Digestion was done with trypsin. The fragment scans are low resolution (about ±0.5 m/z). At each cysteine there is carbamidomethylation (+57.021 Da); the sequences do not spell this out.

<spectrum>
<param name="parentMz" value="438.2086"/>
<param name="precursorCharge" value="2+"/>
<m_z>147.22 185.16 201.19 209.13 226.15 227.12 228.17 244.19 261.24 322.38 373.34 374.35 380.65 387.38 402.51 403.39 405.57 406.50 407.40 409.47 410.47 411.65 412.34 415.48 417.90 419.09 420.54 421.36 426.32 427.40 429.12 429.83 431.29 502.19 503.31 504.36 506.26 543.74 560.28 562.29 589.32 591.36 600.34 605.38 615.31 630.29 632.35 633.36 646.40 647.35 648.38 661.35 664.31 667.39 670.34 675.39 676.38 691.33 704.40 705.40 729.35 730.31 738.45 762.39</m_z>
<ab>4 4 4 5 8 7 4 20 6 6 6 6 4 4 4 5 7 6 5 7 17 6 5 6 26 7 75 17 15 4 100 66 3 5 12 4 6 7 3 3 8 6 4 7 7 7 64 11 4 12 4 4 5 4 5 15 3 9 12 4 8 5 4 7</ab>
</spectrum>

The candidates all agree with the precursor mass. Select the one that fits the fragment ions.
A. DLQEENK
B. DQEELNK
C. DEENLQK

Select B (DQEELNK). Ion types: b and y; matched: 6 for A, 11 for B and 5 for C.

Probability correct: 99%
Ions assigned: 429.12 -> precursor-H2O++, 632.35 -> y5, 244.19 -> b2, 503.31 -> y4, 633.36 -> y5 M+1, 226.15 -> b2-H2O, 729.35 -> b6, 374.35 -> y3, 261.24 -> y2, 502.19 -> b4, 147.22 -> y1, 504.36 -> y4 M+1